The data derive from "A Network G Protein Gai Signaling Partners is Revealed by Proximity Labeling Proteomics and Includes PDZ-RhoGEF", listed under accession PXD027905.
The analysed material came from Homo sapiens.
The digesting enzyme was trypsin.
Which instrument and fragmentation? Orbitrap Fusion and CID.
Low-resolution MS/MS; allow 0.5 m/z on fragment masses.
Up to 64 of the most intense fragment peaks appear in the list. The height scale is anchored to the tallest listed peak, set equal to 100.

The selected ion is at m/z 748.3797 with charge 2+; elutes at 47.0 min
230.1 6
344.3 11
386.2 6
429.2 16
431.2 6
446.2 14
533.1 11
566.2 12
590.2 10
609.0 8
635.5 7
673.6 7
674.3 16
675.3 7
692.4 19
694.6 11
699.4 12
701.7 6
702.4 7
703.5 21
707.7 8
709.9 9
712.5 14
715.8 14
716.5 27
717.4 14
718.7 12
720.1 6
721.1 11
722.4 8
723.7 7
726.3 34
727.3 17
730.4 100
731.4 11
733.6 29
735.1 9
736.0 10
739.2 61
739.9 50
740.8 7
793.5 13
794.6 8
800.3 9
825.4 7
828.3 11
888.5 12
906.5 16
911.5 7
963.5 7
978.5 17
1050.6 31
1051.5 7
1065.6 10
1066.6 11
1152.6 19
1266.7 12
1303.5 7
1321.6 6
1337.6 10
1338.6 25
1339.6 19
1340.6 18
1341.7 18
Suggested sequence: [TMT6plex]-NSSSSTIGSPSSR - near certain, 99%
Mods: a TMT 6/10/11-plex tag on the N-terminus | Molecular formula: C56[13C]4H103N18[15N]O25 | Monoisotopic mass: 1494.7477 Da | Error: -1.9 ppm | Explained intensity: 33% | Source protein: Intermembrane lipid transfer protein VPS13D (VPS13D, Q5THJ4) | Location: 3002-3014 | Stretches of unproven order: P10-S12
Labelled peaks: y(4) (446.2), y(6) (590.2), y(7) (703.5), y(10) (978.5), y(11) (1065.6), y(12) (1152.6), b(1) (344.3), b(2) (431.2), b(5) (692.4), b(6) (793.5), b(7) (906.5), b(8) (963.5), b(9) (1050.6), b(12) (1321.6), y(4)-NH3 (429.2), b(5)-H2O (674.3), b(7)-H2O (888.5), parent-H2O^2+ (739.2), b(6) isotope (794.6), b(9) isotope (1051.5)